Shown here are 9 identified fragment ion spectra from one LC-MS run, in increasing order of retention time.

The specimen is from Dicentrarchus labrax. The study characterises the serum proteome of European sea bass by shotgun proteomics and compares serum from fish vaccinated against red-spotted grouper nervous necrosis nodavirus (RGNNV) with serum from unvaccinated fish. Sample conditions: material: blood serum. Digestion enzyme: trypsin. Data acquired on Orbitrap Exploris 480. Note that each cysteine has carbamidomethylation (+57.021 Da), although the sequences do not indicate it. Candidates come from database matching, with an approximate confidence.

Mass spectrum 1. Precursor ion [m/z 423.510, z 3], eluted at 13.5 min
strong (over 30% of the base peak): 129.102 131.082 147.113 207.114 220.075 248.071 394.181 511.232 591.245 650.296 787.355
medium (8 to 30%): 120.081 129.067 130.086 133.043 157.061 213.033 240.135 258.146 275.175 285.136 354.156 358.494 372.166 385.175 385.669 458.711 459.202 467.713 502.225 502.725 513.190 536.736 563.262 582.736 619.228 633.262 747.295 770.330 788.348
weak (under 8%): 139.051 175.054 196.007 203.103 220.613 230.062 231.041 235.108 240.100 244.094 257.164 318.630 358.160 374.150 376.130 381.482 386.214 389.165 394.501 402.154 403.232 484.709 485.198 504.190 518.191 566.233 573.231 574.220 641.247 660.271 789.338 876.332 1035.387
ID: SCSFHSCQQK
Conf.: 99%
Runners-up: none
Precursor neutral mass: 1267.508 Da
Assignments: 120.081 is imm F, 129.102 is y1-H2O, 130.086 is y1-NH3, 133.043 is imm C(cam), 147.113 is y1, 207.114 is internal SF-CO, 220.075 is a2, 230.062 is b2-H2O, 235.108 is internal SF, 248.071 is b2, 257.164 is y2-H2O, 258.146 is y2-NH3, 275.175 is y2, 285.136 is internal FH, 354.156 is internal SFH-H2O, 372.166 is internal SFH, 376.130 is internal SCQ, 385.175 is y6-H2O++, 385.669 is y6-NH3++, 394.181 is y6++, 394.501 is y9+++, 403.232 is y3, 458.711 is y7-H2O++, 459.202 is y7-NH3++, 467.713 is y7++, 502.225 is y8-H2O++, 502.725 is y8-H2O++ iso1, 504.190 is internal SCQQ, 511.232 is y8++, 513.190 is internal HSCQ, 563.262 is y4, 582.736 is y9-NH3++, 591.245 is y9++, 619.228 is b5, 650.296 is y5, 770.330 is y6-NH3, 787.355 is y6

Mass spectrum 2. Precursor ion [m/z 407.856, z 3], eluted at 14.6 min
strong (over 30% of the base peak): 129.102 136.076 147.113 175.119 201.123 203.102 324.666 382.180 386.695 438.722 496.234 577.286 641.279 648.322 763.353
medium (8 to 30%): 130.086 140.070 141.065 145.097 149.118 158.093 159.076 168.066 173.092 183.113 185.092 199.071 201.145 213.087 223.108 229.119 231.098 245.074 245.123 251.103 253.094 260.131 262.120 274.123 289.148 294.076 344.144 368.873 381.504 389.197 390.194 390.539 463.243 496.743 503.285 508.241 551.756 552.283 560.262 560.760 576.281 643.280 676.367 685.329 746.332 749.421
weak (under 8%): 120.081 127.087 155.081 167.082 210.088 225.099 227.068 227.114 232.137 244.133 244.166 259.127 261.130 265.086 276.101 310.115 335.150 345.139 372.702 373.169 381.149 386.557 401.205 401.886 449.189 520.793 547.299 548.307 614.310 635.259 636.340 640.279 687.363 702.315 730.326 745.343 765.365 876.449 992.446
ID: TEDLDANCRK
Conf.: 99%
Runners-up: none
Precursor neutral mass: 1220.546 Da
Assignments: 129.102 is y1-H2O, 130.086 is y1-NH3, 147.113 is y1, 203.102 is a2, 213.087 is b2-H2O, 231.098 is b2, 289.148 is y4++, 324.666 is y5++, 344.144 is internal DLD, 373.169 is y6-H2O++, 382.180 is y6++, 438.722 is y7++, 463.243 is y3, 496.234 is y8++, 551.756 is y9-H2O++, 560.262 is y4-NH3, 560.760 is y9++, 577.286 is y4, 648.322 is y5, 745.343 is y6-H2O, 746.332 is y6-NH3, 763.353 is y6, 876.449 is y7

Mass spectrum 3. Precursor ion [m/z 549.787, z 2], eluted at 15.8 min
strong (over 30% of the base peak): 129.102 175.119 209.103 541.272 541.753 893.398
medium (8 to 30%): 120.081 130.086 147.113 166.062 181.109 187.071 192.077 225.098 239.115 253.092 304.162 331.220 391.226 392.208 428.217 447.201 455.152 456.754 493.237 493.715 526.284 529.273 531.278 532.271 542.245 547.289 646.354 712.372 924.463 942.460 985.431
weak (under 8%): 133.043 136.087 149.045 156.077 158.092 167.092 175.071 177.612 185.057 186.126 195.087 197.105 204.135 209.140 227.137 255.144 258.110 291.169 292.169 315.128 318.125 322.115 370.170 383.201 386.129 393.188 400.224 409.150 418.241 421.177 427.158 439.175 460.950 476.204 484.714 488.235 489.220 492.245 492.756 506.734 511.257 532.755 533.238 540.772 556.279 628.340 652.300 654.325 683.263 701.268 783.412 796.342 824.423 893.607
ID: GEAGLQPDRR
Conf.: 85%
Runners-up: RGEAGLQPDR (confidence 15%)
More than one sequence is compatible with the scan.
Precursor neutral mass: 1097.559 Da
Assignments for the leading candidate: 158.092 is y1-NH3, 175.119 is y1, 187.071 is b2, 258.110 is b3, 315.128 is b4, 331.220 is y2, 428.217 is b5, 456.754 is y8++, 526.284 is y4-NH3, 540.772 is precursor-H2O++, 541.272 is precursor-NH3++, 556.279 is b6, 654.325 is y5-NH3, 824.423 is y7-NH3, 924.463 is b9

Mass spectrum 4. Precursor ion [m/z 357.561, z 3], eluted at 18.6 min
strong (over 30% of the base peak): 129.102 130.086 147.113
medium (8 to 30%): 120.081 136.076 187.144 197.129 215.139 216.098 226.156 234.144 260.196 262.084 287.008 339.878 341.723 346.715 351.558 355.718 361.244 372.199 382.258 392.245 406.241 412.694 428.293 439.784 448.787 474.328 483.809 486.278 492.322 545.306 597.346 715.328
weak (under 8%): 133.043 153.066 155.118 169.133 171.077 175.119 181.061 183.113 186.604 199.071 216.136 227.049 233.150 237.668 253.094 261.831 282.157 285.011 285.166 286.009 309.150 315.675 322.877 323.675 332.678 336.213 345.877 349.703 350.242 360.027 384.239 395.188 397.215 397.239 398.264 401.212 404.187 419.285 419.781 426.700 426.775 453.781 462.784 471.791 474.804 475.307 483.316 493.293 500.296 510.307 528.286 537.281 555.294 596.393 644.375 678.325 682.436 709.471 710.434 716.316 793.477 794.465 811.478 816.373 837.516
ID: SQRPKLTLK
Conf.: 99%
Runners-up: none
Precursor neutral mass: 1069.661 Da
Assignments: 129.102 is y1-H2O, 130.086 is y1-NH3, 147.113 is y1, 186.604 is b3++, 187.144 is internal LT-CO, 197.129 is internal LT-H2O, 199.071 is b2-NH3, 215.139 is internal LT, 216.098 is b2, 226.156 is internal PK, 237.668 is y4++, 260.196 is y2, 285.166 is internal QR, 346.715 is b6-H2O++, 350.242 is y6++, 351.558 is precursor-H2O+++, 355.718 is b6++, 361.244 is y3, 372.199 is b3, 382.258 is internal RPK, 397.239 is b7-H2O++, 406.241 is b7++, 419.285 is y7-H2O++, 419.781 is y7-NH3++, 428.293 is y7++, 453.781 is b8-H2O++, 462.784 is b8++, 474.328 is y4, 483.316 is y8-H2O++, 483.809 is y8-NH3++, 492.322 is y8++, 597.346 is b5, 682.436 is a6, 710.434 is b6, 811.478 is b7

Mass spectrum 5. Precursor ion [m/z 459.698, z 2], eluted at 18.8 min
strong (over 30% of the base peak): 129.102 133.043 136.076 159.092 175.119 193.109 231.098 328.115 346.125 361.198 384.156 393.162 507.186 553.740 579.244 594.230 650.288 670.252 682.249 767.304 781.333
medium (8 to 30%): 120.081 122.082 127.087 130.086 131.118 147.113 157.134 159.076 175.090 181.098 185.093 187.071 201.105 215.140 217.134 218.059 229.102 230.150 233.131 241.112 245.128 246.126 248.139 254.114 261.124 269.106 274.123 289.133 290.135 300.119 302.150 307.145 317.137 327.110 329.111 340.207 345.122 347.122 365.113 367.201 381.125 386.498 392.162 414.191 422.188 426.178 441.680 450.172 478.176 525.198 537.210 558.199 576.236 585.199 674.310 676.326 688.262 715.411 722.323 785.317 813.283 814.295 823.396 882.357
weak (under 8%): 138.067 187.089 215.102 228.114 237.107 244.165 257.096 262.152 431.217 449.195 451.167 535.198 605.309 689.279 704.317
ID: HMSSDWR
Conf.: 90%
Runners-up: none
Precursor neutral mass: 917.381 Da
Assignments: 159.092 is imm W, 175.119 is y1, 241.112 is a2, 269.106 is b2, 317.137 is y5-NH3++, 361.198 is y2, 558.199 is b5, 650.288 is y5, 781.333 is y6

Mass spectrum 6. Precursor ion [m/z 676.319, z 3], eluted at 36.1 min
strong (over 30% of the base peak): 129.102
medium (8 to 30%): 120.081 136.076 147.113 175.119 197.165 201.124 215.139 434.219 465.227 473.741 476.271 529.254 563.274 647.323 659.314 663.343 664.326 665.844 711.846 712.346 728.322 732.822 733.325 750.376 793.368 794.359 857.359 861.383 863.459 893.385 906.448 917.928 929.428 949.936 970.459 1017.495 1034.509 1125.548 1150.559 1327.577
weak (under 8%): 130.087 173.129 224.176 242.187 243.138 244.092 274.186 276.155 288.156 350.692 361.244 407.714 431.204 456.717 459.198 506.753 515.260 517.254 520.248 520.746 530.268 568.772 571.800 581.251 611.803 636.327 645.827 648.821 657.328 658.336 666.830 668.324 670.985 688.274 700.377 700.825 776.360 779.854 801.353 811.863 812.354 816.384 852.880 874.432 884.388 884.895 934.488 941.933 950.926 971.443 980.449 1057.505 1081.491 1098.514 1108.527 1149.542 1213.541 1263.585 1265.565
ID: KLYSAHNDQLEFM[+15.9949]CVR
Conf.: 99%
Runners-up: none
Precursor neutral mass: 2025.935 Da
Assignments: 120.081 is imm F, 136.076 is imm Y, 175.119 is y1, 224.176 is b2-H2O, 242.187 is b2, 274.186 is y2, 350.692 is b6++, 407.714 is b7++, 434.219 is y3, 456.717 is b8-NH3++, 459.198 is internal YSAH, 465.227 is b8++, 517.254 is y4-CH4SO, 520.248 is b9-H2O++, 520.746 is b9-NH3++, 529.254 is b9++, 581.251 is y4, 664.326 is y5-CH4SO, 700.377 is b6, 700.825 is y11-CH4SO++, 728.322 is y5, 732.822 is y11++, 733.325 is y11++ iso1, 779.854 is y13-CH4SO++, 793.368 is y6-CH4SO, 811.863 is y13++, 857.359 is y6, 861.383 is y14-CH4SO++, 884.388 is y14-H2O++, 884.895 is y14-H2O++ iso1, 893.385 is y14++, 906.448 is y7-CH4SO, 917.928 is b15-H2O++, 949.936 is y15++, 970.459 is y7, 1034.509 is y8-CH4SO, 1057.505 is b9, 1081.491 is y8-NH3, 1098.514 is y8, 1149.542 is y9-CH4SO, 1213.541 is y9, 1263.585 is y10-CH4SO, 1327.577 is y10

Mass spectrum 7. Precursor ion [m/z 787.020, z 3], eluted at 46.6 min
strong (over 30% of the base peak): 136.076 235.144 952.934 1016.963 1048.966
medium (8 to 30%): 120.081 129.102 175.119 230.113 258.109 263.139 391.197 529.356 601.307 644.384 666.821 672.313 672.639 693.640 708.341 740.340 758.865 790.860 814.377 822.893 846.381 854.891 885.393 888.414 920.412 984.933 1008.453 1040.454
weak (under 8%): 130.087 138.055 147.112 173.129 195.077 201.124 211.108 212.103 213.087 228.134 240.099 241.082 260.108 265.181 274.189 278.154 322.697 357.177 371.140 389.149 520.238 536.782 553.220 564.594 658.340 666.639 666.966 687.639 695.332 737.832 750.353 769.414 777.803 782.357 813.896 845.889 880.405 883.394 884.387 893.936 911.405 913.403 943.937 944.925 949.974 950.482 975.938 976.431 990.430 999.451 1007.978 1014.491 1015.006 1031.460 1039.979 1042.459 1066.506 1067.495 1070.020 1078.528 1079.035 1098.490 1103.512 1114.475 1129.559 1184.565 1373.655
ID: YVQEMQTM[+15.9949]MEQNADDVRVR
Conf.: 90%
Runners-up: YVQEMQTMM[+15.9949]EQNADDVRVR (confidence 5%)
The site of the modification is ambiguous.
Precursor neutral mass: 2358.038 Da
Assignments for the leading candidate: 136.076 is imm Y, 175.119 is y1, 212.103 is internal QT-H2O, 228.134 is internal VQ, 230.113 is internal QT, 235.144 is a2, 240.099 is internal QE-H2O, 258.109 is internal QE, 260.108 is internal MQ, 263.139 is b2, 265.181 is y4++, 274.189 is y2, 322.697 is y5++, 357.177 is internal VQE, 371.140 is internal QEM-H2O, 389.149 is internal QEM, 391.197 is b3, 520.238 is b4, 529.356 is y4, 536.782 is y9++, 601.307 is y10++, 644.384 is y5, 666.821 is y11++, 708.341 is y12-CH4SO++, 740.340 is y12++, 758.865 is y13-CH4SO++, 782.357 is y13-NH3++, 790.860 is y13++, 822.893 is y14-CH4SO++, 845.889 is y14-H2O++, 846.381 is y14-NH3++, 854.891 is y14++, 888.414 is y15-CH4SO++, 911.405 is y15-H2O++, 920.412 is y15++, 952.934 is y16-CH4SO++, 975.938 is y16-H2O++, 976.431 is y16-NH3++, 984.933 is y16++, 1016.963 is y17-CH4SO++, 1040.454 is y17-NH3++, 1048.966 is y17++, 1098.490 is y18++, 1184.565 is y10-NH3

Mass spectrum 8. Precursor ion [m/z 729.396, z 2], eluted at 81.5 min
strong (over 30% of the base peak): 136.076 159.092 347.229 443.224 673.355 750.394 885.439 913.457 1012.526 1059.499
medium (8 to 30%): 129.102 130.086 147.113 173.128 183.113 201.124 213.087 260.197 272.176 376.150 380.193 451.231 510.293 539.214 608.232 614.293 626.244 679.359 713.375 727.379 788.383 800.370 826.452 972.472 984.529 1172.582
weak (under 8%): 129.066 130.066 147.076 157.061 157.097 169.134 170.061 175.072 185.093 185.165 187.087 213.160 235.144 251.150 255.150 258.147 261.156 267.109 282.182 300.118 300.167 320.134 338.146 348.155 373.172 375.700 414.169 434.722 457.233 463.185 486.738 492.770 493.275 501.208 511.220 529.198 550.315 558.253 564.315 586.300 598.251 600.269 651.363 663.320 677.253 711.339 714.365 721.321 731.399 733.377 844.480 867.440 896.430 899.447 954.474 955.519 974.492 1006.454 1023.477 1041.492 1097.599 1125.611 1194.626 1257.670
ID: SLGDIQLEDIINK
Conf.: 90%
Runners-up: none
Precursor neutral mass: 1456.777 Da
Assignments: 129.102 is y1-H2O, 130.086 is y1-NH3, 147.113 is y1, 173.128 is a2, 183.113 is b2-H2O, 201.124 is b2, 258.147 is b3, 261.156 is y2, 373.172 is b4, 714.365 is y6-NH3, 731.399 is y6, 844.480 is y7, 955.519 is y8-NH3, 1257.670 is y11

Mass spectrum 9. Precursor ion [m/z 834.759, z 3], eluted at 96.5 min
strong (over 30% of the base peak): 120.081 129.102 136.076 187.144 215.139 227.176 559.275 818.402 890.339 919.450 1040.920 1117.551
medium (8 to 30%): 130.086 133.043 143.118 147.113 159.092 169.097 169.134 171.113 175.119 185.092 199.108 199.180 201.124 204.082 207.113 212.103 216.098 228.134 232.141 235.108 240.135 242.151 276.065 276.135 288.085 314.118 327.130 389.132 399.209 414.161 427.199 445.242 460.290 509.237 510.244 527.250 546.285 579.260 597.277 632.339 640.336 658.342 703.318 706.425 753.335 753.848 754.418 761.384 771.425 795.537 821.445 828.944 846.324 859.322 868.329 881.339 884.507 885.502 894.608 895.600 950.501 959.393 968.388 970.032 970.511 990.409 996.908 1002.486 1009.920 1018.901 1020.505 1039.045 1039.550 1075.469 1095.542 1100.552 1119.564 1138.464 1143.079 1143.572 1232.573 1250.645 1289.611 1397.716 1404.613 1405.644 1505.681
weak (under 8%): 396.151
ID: EGSASILILLTDGDPTTGETNLER
Conf.: 99%
Runners-up: none
Precursor neutral mass: 2501.255 Da
Assignments: 175.119 is y1, 216.098 is internal GSA, 288.085 is internal DGD, 327.130 is b4-H2O, 389.132 is internal TDGD, 414.161 is b5-H2O, 527.250 is b6-H2O, 559.275 is y10++, 632.339 is y5, 640.336 is b7-H2O, 658.342 is b7, 753.335 is y14++, 761.384 is y6, 771.425 is b8, 818.402 is y7, 884.507 is b9, 885.502 is b9 iso1, 919.450 is y8, 970.511 is y18-H2O++, 1002.486 is y9-H2O, 1020.505 is y9, 1117.551 is y10, 1232.573 is y11, 1289.611 is y12, 1404.613 is y13, 1505.681 is y14